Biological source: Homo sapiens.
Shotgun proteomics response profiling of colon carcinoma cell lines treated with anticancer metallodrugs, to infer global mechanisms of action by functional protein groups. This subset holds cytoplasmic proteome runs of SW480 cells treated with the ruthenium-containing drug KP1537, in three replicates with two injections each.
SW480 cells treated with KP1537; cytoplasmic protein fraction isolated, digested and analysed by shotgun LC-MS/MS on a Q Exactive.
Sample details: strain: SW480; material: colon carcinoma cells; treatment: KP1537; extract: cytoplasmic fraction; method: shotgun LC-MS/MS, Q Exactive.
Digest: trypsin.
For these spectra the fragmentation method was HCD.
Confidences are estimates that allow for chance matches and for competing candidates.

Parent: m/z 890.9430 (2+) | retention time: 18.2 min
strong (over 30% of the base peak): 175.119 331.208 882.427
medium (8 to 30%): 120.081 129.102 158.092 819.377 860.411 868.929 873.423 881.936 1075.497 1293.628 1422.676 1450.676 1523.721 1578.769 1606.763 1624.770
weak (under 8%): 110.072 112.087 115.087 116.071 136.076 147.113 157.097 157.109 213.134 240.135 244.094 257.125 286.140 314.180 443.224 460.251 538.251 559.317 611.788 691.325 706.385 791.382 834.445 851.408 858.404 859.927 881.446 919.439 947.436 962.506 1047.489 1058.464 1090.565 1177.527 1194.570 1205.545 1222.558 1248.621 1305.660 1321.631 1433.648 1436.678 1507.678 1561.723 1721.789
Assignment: RTSMGGTQQQFVEGVR (confident, 99%)
Mods: none | Calculated mass: 1779.8686 Da | Precursor error: +1.6 ppm | Intensity explained: 81% | Bond coverage: 14 of 15 | Source protein: Catenin beta-1 (CTNNB1, P35222) | Position in protein: 550-565 | Organism: Homo sapiens | Stretches of unproven order: G6-T7
Labelled peaks: 112.087 R-NH3 immonium | 120.081 F immonium | 129.102 internal GV-CO | 157.097 internal GV | 157.109 y1-H2O | 158.092 y1-NH3 | 175.119 y1 | 257.125 internal QQ | 286.140 internal VEG | 314.180 y3-NH3 | 331.208 y3 | 443.224 y4-NH3 | 460.251 y4 | 538.251 b10²⁺ | 559.317 y5 | 611.788 b11²⁺ | 691.325 b7 | 706.385 y6 | 791.382 a8 | 819.377 b8 | 834.445 y7 | 881.936 parent-H2O²⁺ | 882.427 parent-NH3²⁺ | 919.439 a9 | 947.436 b9 | 962.506 y8 | 1058.464 b10-NH3 | 1075.497 b10 | 1090.565 y9 | 1194.570 a11 | 1205.545 b11-NH3 | 1222.558 b11 | 1248.621 y11 | 1293.628 a12 | 1305.660 y12 | 1321.631 b12 | 1422.676 a13 | 1433.648 b13-NH3 | 1436.678 y13 | 1450.676 b13 | 1507.678 b14 | 1523.721 y14 | 1578.769 a15 | 1606.763 b15 | 1624.770 y15